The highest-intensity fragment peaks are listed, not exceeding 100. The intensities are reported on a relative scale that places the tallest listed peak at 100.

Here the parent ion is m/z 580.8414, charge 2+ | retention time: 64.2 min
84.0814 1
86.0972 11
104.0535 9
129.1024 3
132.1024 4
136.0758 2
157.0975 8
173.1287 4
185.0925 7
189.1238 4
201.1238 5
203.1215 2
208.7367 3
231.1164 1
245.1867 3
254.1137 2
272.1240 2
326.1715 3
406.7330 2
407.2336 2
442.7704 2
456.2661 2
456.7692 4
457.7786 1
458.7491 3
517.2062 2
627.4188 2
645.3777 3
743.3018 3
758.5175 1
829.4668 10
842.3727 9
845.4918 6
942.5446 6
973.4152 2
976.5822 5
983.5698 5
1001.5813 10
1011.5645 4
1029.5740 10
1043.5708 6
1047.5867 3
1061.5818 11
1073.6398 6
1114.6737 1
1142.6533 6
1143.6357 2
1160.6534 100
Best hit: SPSMKKAVSLI
Confidence: 99%
Chemical formula: C51H93N13O15S; Monoisotopic mass: 1159.6635 Da; Bond coverage: 7 of 10; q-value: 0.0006; Protein: COMM domain-containing protein 10 (COMMD10, Q9Y6G5); Residues: 12-22; Protein's organism: Homo sapiens
Annotation:
86.0972 → imm(L/I)
1001.5813 → a10
829.4668 → b8
1029.5740 → b10
104.0535 → imm(M)
157.0975 → a2
185.0925 → b2
1073.6398 → y10
976.5822 → y9
132.1024 → y1
1011.5645 → b10-H2O
245.1867 → y2
458.7491 → b9^2
254.1137 → b3-H2O
272.1240 → b3
84.0814 → imm(K-NH3)
758.5175 → y7

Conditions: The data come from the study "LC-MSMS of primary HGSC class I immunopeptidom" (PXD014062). Taxon: Homo sapiens. Recorded for this sample: material: ovarian tumor tissue; clinical group: high-grade serous ovarian carcinoma; extract: MHC class I immunoprecipitated peptides (W6/32). The peptides were analyzed without enzymatic digestion. Spectra were acquired on Q Exactive HF.